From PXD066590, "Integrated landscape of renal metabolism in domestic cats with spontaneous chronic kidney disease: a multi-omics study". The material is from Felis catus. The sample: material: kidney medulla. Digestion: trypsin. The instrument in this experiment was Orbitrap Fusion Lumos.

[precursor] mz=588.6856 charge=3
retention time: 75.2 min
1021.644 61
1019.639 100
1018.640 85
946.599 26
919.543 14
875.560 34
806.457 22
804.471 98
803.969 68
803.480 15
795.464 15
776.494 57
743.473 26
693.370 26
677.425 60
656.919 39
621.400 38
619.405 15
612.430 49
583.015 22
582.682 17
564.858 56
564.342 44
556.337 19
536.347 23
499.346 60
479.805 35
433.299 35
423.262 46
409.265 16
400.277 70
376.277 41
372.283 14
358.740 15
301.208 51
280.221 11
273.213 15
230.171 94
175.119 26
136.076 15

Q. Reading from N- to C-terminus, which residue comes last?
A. Arginine, R.

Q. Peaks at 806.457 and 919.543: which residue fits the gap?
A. Delta = 113.086; match: leucine or isoleucine (L/I) (residue mass 113.084).

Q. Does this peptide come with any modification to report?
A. Yes, the following: a TMT 6/10/11-plex tag on the N-terminus and a TMT 6/10/11-plex tag on K1.

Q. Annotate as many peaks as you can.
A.
mz,ion
136.076,imm Y
175.119,y1
230.171,intact tag
358.740,b2++
423.262,b3++
479.805,b4++
536.347,b5++
564.858,b6++
582.682,precursor-H2O+++
583.015,precursor-NH3+++
621.400,b7++
656.919,b8++
693.370,y6
806.457,y7
919.543,y8

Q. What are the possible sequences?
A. (+229.16)-K(+229.16)EELIGIAYNR
Probability correct: 99%